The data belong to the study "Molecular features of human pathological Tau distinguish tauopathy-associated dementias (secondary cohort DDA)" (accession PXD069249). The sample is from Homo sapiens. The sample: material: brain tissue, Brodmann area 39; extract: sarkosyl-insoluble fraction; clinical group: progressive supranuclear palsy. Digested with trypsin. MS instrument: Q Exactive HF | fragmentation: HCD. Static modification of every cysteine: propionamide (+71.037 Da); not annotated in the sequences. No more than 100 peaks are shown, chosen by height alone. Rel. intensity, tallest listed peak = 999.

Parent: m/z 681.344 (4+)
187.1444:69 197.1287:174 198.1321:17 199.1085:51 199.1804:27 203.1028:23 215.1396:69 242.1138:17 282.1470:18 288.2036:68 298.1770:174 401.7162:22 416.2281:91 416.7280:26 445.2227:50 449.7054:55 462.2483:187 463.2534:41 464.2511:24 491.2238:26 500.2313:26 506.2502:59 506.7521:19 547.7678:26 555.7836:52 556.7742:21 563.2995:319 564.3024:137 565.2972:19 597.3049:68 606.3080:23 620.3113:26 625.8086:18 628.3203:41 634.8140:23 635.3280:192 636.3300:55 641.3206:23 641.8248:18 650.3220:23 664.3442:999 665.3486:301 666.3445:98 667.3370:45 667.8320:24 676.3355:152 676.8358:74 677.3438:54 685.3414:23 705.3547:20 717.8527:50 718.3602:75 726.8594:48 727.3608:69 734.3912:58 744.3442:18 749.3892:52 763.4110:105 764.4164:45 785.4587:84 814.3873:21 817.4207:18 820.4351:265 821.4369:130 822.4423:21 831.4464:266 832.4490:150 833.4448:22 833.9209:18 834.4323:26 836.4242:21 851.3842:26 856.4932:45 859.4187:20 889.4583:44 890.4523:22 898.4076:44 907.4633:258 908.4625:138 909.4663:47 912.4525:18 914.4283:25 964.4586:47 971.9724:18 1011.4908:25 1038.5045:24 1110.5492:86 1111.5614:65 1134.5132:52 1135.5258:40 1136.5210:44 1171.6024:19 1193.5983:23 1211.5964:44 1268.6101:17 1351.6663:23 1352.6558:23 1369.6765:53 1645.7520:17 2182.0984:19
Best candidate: LTTPTYGDLNHLVSATMSGVTTCLR - fairly confident
Mods: only the fixed ones; Molecular formula: C116H192N32O39S2; Explained intensity: 54%; Backbone bonds with an ion: 9 of 24; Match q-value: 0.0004; Residues the ladder does not order: L1-T2, T3-T16, L24-R25
What each peak is: 664.3442 is y5, 563.2995 is y4, 665.3486 is y5 iso1, 820.4351 is y7, 907.4633 is y8, 462.2483 is y3, 298.1770 is b3-H2O, 197.1287 is b2-H2O, 908.4625 is y8 iso1, 564.3024 is y4 iso1, 821.4369 is y7 iso1, 763.4110 is y6, 215.1396 is b2, 187.1444 is a2, 288.2036 is y2, 199.1085 is int. TP, 445.2227 is y3-NH3, 909.4663 is y8 iso2, 764.4164 is y6 iso1, 889.4583 is y8-H2O, 463.2534 is y3 iso1, 1038.5045 is y9, 203.1028 is int. TT, 401.7162 is y7-H2O²⁺, 822.4423 is y7 iso2, 971.9724 is b19-NH3²⁺, 833.9209 is b16-H2O²⁺, 198.1321 is b2-H2O iso1